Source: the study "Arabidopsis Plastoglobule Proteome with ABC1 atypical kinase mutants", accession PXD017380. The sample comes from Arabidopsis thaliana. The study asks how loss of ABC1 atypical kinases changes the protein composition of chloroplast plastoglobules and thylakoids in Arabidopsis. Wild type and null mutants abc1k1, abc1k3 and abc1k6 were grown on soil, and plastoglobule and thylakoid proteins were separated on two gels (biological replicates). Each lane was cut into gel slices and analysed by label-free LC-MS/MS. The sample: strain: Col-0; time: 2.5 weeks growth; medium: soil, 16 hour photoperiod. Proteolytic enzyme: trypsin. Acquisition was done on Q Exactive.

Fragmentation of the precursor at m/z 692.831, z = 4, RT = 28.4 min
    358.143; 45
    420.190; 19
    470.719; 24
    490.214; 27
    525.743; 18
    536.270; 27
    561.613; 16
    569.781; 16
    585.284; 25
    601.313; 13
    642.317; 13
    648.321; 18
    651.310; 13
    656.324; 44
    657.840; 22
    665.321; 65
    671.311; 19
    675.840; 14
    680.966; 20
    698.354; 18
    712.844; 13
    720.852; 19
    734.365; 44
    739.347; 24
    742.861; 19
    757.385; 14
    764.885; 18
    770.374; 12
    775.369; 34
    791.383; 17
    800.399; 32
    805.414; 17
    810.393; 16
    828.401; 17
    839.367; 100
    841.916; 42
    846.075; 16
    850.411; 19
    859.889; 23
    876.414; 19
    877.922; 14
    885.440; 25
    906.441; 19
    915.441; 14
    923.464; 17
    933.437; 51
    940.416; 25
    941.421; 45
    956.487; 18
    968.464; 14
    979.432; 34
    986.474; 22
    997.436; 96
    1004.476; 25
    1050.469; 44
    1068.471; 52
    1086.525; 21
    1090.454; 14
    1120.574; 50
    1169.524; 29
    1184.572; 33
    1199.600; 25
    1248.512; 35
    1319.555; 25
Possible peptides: {"SQAETGEIKGHYLNATAGTC(pam)EEM(ox)IK": 0.20, "SQAETGEIKGHYLNATAGTC(pam)EEM(ox)LK": 0.20}
I/L variants: identical fragment masses.
Assignments for the leading candidate: 420.190 y6^2+, 490.214 y8-H2O^2+, 525.743 y9-H2O^2+, 536.270 y4, 569.781 b11^2+, 642.317 b12-H2O^2+, 651.310 b12^2+, 665.321 y5, 764.885 b14^2+, 775.369 y6-CH4SO, 791.383 b15-H2O^2+, 800.399 b15^2+, 839.367 y6, 841.916 b16-H2O^2+, 876.414 y7-CH4SO, 877.922 b17-NH3^2+, 906.441 b18-NH3^2+, 933.437 y8-CH4SO, 940.416 y7, 968.464 y17-NH3^2+, 979.432 y8-H2O, 997.436 y8, 1004.476 y9-CH4SO, 1050.469 y9-H2O, 1068.471 y9, 1169.524 y10